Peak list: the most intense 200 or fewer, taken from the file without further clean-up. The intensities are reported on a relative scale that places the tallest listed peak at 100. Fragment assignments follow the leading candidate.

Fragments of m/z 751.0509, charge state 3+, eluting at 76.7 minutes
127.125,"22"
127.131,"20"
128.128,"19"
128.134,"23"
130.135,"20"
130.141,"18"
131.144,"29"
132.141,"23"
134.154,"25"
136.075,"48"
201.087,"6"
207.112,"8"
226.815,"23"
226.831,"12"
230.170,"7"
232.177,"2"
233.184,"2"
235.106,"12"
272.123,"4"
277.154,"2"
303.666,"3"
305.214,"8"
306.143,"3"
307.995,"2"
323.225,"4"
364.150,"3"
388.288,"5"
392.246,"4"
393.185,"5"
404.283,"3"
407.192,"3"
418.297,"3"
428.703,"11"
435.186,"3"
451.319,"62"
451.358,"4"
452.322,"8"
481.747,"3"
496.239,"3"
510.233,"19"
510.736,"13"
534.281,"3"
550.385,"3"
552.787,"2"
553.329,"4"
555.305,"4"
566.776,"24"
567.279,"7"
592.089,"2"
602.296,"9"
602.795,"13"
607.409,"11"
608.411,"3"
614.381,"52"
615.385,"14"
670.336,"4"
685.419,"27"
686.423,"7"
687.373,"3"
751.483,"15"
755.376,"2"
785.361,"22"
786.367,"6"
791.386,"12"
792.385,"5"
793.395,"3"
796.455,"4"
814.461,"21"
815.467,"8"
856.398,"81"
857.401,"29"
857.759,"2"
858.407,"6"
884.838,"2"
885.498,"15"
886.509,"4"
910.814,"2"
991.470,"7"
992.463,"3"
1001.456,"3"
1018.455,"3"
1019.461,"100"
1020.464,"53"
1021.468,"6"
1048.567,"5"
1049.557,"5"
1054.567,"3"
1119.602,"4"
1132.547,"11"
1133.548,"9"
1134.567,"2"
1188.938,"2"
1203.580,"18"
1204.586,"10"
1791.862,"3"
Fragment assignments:
- y1 +K(+304.21), 451.319
- y2 +Y, 614.381
- y3 +A, 685.419
- y4 +E, 814.461
- y5 +A, 885.498
- y6 +Y, 1048.567
- y7 +A, 1119.602
- b1 +(+304.21)-S, 392.246
- b2 +Y, 555.305
- b3 +D, 670.336
- b4 +D, 785.361
- b5 +A, 856.398
- b6 +Y, 1019.461
- b7 +I, 1132.547
- b8 +A, 1203.580
- y4-H2O, 796.455
- b6-H2O, 1001.456
- a6, 991.470
- int(AE), 201.087
- int(AY-CO), 207.112
- int(AY), 235.106
- int(AEA), 272.123
- int(YI), 277.154
- int(AYA), 306.143
- int(YAE), 364.150
- int(AYAE), 435.186
- imm(Y), 136.075
- intact tag, 305.214
- reporter, 127.125
- reporter, 127.131
- reporter, 128.128
- reporter, 128.134
- reporter, 130.135
- reporter, 130.141
- reporter, 131.144
- reporter, 132.141
- reporter, 134.154
- y1 isotope, 452.322
- y2 isotope, 615.385
- y3 isotope, 686.423
- b4 isotope, 786.367
- y4 isotope, 815.467
- b5 isotope, 857.401
- b5 2nd isotope, 858.407
- y5 isotope, 886.509
- b6 isotope, 1020.464
- b6 2nd isotope, 1021.468
- b7 isotope, 1133.548
- b8 isotope, 1204.586
Candidate peptides:
1) (+304.21)-SYDDAYIAYAEAYK(+304.21), probability 99%
Elemental formula: C92[13C]14H153N17[15N]4O32; Calculated mass: 2250.1342 Da; Error: -1.5 ppm; Intensity explained: 77%; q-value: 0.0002; From protein: Uncharacterized protein (Bd0221, Q6MR77); Location: 184-197; Taxon: Bdellovibrio bacteriovorus

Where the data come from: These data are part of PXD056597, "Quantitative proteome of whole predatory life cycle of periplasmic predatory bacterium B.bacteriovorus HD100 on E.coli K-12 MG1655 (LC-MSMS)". The sample was prepared from Bdellovibrio bacteriovorus HD100. Conditions of this sample: strain: HD100 and K-12 MG1655; material: cell pellet; genotype: wild type; medium: Ca/HEPES buffer. The digesting enzyme was trypsin. Data were collected on Orbitrap Fusion Lumos.